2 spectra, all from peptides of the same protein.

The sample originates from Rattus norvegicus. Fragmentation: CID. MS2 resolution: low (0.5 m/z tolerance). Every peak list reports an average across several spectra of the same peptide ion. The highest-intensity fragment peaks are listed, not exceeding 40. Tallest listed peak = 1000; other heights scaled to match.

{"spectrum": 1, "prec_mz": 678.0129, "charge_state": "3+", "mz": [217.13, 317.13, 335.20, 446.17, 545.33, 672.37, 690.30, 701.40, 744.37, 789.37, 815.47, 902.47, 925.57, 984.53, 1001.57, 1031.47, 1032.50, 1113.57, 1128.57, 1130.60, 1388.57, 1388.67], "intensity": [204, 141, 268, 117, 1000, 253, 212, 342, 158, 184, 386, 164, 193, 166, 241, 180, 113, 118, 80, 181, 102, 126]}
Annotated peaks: 217.13 a2 or y2-NH3; 317.13 y3-H2O; 335.20 y3; 545.33 y5; 690.30 b6; 701.40 y7; 744.37 b13²⁺; 789.37 b7; 815.47 y8; 902.47 b8; 984.53 y9-NH3; 1001.57 y9; 1031.47 b9; 1032.50 b9+i; 1113.57 y10-NH3; 1130.60 y10; 1388.67 b12
Match: LMEGMQVLEWNGVPLTSK 99%

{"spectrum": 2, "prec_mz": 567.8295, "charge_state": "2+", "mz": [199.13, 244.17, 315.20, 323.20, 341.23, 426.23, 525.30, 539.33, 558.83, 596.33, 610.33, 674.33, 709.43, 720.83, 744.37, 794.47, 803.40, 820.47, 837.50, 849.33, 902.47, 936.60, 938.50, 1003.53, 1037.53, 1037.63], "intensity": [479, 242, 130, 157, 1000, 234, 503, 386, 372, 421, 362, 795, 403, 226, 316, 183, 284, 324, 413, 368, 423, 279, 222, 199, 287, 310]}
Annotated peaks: 199.13 b2; 244.17 y2; 323.20 y3-H2O; 341.23 y3; 426.23 b4; 525.30 y5; 539.33 b5; 558.83 precursor-H2O²⁺; 596.33 y6; 610.33 b6; 709.43 y7; 794.47 b8; 837.50 y8; 936.60 y9; 1037.63 y10
Match: PTVQLAPSPPK 99%

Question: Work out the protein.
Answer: Protein piccolo (Pclo, Q9JKS6).